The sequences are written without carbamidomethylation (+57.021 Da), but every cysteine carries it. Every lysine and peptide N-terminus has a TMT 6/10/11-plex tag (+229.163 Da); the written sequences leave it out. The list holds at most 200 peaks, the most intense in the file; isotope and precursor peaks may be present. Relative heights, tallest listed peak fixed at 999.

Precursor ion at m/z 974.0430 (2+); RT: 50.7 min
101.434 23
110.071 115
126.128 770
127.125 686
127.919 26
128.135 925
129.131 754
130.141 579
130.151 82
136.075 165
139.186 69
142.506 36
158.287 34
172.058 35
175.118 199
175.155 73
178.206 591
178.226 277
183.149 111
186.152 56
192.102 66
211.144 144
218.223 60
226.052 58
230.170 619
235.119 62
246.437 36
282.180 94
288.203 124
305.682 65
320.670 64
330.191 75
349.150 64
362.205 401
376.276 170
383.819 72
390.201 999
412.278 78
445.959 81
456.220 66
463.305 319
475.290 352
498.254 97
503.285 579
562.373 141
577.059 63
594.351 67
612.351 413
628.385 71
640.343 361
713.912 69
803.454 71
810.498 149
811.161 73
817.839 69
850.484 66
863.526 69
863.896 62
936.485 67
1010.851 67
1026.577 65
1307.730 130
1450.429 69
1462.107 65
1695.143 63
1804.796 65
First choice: CLHPLASETFVSK
Match probability: 99%
Mods: only the fixed ones
Formula: C82[13C]8H145N19[15N]2O24S
Precursor error: +0.7 ppm
Bonds covered: 9 of 12
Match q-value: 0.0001
From protein: Four and a half LIM domains protein 1 (Fhl1, P97447)
Protein's organism: Mus musculus
Explained peaks:
- 110.071: imm(H)
- 126.128: reporter
- 127.125: reporter
- 128.135: reporter
- 129.131: reporter
- 130.141: reporter
- 183.149: internal PL-28
- 211.144: internal PL
- 230.170: cleaved tag
- 235.119: internal HP
- 282.180: internal PLA
- 362.205: a1
- 376.276: y1
- 390.201: b1
- 463.305: y2
- 475.290: a2
- 498.254: internal PLASE
- 503.285: b2
- 562.373: y3
- 612.351: a3
- 640.343: b3
- 713.912: y11-18^2+
- 810.498: y5
- 850.484: b5
- 1026.577: y7
- 1307.730: y10

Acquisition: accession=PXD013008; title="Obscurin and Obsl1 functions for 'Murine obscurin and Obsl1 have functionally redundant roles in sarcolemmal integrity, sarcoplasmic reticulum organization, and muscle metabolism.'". In terms of species, the sample is from Mus musculus. The proteins underwent trypsin digestion. Instrument: LTQ Orbitrap Elite; fragmentation: HCD.